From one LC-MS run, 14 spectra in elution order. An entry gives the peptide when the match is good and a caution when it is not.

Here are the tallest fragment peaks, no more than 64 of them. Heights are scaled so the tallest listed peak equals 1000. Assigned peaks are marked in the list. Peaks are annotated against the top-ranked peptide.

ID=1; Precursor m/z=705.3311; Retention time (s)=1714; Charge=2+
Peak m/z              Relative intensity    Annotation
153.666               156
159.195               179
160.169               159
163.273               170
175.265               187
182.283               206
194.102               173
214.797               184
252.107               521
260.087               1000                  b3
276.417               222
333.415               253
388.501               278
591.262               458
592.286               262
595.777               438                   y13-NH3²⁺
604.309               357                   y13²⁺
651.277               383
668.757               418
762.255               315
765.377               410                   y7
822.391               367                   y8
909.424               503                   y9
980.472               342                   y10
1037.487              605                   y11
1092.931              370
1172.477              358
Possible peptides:
* SDGLGASGHASGTHR, confident, 98%
PTMs: none; Chemical formula: C55H88N22O22; Calculated monoisotopic mass: 1408.6444 Da; Neutral mass: 1408.648 Da

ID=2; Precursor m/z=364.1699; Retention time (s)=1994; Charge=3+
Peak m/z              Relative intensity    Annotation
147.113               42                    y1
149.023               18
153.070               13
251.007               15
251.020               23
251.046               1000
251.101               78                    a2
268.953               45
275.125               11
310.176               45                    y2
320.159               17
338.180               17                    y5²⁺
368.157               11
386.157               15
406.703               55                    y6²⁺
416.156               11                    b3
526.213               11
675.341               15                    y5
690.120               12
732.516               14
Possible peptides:
* DYHHEVYK, fairly confident, 85%
* anything else, doubtful, 15%
PTMs: none; Chemical formula: C50H67N13O15; Calculated monoisotopic mass: 1089.4880 Da; Neutral mass: 1089.488 Da

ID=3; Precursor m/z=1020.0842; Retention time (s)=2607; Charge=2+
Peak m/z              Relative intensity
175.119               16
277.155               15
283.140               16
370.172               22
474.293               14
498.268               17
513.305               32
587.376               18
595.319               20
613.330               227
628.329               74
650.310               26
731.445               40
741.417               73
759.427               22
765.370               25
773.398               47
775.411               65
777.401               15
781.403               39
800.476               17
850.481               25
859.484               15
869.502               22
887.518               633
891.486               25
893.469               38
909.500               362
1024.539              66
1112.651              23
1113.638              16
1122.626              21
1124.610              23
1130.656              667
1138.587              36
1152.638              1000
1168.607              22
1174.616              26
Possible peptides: no reliable match
Neutral mass: 2038.154 Da

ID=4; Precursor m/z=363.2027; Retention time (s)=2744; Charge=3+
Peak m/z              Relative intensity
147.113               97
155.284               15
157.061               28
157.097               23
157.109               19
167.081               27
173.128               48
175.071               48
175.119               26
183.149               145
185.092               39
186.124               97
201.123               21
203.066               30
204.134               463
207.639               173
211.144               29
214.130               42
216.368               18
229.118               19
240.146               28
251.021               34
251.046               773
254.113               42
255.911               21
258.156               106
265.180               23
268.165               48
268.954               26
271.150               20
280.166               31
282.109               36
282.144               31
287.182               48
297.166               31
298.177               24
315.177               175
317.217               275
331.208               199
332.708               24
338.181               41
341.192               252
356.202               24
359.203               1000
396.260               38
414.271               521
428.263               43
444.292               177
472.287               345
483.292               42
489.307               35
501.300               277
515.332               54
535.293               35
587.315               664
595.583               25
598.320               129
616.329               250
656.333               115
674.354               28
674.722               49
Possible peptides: unknown
Neutral mass: 1086.586 Da

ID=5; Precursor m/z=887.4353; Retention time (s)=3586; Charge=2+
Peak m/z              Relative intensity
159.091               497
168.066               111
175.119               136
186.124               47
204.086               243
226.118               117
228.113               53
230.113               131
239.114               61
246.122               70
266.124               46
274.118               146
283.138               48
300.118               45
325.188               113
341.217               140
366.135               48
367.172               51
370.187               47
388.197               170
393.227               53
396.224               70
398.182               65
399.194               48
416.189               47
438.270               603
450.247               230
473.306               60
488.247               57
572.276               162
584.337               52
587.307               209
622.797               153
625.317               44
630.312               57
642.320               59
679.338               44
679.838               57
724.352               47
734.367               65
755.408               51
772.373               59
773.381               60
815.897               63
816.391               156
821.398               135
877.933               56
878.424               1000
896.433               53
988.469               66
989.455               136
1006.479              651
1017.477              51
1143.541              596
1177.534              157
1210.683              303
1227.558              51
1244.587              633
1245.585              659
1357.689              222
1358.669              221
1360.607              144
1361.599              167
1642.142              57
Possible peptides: none found
Neutral mass: 1772.856 Da

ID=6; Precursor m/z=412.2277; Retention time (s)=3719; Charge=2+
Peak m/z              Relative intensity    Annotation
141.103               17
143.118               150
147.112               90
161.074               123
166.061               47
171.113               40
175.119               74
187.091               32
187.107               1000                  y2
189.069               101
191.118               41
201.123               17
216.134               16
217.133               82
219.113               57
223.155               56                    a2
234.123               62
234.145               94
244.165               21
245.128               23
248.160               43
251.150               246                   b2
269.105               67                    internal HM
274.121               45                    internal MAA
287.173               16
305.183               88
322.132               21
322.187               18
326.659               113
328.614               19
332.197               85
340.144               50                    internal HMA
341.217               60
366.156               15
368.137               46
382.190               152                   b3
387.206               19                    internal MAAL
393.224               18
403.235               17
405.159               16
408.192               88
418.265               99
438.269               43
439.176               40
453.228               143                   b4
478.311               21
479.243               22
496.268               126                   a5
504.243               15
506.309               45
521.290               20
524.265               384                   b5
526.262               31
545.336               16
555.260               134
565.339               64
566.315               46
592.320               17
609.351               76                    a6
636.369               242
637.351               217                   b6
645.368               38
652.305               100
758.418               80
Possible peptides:
* LHMAALPA, leaning, 70%
* anything else, doubtful, 30%
Neutral mass: 822.441 Da

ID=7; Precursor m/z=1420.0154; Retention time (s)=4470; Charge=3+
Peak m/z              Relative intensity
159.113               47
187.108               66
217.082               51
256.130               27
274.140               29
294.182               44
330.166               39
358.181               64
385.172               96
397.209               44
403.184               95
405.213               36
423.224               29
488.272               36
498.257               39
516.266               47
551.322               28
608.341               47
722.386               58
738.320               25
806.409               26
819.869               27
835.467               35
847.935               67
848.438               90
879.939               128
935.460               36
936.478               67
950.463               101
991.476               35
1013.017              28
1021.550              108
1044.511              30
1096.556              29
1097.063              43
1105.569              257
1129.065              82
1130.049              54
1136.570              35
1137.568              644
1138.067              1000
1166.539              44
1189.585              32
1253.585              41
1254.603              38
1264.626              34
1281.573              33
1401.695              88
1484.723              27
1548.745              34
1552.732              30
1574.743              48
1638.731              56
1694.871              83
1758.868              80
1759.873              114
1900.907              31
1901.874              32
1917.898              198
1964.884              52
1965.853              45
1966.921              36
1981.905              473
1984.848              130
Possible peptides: no confident match
Neutral mass: 4257.024 Da

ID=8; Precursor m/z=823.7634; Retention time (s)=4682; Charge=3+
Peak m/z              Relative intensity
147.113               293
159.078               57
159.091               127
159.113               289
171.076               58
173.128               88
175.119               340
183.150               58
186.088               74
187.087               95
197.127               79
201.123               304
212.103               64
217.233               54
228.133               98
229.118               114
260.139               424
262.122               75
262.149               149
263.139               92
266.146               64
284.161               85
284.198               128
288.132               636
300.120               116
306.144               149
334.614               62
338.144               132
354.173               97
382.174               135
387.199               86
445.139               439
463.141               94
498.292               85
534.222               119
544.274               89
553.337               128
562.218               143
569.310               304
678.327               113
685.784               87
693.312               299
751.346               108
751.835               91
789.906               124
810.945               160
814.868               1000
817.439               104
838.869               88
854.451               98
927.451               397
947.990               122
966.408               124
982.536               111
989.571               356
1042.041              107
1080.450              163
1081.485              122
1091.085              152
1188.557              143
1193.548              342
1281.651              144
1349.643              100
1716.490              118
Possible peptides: unknown
Neutral mass: 2468.268 Da

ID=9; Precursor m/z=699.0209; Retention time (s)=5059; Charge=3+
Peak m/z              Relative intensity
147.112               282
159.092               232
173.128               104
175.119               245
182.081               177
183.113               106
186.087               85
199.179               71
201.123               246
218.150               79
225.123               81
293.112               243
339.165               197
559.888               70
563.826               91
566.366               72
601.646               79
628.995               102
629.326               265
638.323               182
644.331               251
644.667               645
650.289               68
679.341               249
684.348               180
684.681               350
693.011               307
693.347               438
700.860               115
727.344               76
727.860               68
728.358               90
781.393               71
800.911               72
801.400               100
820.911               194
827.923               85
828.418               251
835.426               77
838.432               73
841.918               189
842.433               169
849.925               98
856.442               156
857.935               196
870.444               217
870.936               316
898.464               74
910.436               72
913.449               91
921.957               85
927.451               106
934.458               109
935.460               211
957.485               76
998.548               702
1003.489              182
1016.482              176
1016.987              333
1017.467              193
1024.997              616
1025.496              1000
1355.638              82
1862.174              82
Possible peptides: no peptide assigned
Neutral mass: 2094.041 Da

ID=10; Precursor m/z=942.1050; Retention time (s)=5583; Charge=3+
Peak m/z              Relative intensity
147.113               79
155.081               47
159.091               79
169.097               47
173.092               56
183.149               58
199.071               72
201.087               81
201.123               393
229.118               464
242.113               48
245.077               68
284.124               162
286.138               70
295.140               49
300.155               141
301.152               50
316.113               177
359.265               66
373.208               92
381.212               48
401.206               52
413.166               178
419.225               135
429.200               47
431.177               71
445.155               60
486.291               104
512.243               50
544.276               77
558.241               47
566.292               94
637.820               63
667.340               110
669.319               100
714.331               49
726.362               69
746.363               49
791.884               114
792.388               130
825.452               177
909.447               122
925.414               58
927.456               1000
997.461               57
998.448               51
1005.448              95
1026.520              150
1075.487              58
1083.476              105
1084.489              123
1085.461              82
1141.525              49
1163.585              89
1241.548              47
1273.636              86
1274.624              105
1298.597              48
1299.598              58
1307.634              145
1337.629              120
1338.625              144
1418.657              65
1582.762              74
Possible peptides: unassigned
Neutral mass: 2823.293 Da

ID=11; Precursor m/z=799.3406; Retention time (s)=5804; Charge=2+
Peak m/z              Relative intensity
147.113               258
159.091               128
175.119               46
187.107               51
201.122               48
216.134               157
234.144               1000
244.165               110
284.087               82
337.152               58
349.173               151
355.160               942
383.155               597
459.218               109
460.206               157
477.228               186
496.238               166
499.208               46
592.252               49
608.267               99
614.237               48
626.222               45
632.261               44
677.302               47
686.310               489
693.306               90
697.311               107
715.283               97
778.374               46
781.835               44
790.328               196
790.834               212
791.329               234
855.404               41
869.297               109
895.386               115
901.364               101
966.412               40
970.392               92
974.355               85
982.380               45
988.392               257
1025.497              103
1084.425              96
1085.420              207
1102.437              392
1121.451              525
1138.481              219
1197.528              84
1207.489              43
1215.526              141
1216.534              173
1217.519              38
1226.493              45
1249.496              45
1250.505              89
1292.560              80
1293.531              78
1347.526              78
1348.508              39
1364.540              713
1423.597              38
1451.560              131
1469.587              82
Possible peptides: unidentified
Neutral mass: 1596.667 Da

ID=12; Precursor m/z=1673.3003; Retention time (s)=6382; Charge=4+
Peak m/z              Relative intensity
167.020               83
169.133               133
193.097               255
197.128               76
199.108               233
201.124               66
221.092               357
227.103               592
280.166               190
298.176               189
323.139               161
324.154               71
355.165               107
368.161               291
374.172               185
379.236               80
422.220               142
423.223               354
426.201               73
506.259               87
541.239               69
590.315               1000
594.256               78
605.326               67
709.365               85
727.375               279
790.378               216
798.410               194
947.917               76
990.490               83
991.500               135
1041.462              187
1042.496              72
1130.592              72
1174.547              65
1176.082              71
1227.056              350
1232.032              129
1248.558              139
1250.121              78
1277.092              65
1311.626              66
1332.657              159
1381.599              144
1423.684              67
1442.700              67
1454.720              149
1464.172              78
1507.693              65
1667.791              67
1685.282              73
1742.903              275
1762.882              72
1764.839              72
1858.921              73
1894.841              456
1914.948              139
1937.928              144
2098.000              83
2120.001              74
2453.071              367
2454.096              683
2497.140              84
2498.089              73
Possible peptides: no reliable match
Neutral mass: 6689.172 Da

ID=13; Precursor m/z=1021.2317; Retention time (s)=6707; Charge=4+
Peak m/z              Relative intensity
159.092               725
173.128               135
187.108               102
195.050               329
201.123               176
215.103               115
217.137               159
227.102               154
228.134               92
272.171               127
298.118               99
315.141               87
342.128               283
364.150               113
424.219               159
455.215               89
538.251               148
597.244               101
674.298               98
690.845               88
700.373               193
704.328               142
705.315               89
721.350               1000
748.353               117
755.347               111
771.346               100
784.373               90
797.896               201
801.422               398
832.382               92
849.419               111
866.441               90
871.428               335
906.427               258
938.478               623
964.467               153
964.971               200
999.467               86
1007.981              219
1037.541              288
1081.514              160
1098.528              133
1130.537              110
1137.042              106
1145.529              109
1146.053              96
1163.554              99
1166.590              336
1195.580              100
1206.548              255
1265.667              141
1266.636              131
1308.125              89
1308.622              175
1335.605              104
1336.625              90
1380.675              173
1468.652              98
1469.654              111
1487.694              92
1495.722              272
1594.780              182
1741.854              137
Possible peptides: not identified
Neutral mass: 4080.898 Da

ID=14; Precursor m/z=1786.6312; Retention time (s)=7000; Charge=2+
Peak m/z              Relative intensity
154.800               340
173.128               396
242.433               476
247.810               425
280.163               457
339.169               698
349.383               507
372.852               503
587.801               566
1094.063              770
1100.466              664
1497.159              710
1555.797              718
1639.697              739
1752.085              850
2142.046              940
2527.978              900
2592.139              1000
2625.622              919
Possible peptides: none found
Neutral mass: 3571.248 Da

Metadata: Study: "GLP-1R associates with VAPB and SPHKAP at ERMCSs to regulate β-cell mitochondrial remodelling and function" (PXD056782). Organism of origin: Rattus norvegicus. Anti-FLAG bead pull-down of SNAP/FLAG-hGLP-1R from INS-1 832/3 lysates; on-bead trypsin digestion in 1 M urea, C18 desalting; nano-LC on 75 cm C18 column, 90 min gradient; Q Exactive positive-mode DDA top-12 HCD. Experimental condition: material: beta cell line (insulinoma cells); extract: anti-FLAG co-immunoprecipitate, on-bead tryptic digest. Proteins were cut into peptides with trypsin. These are HCD spectra acquired on Q Exactive.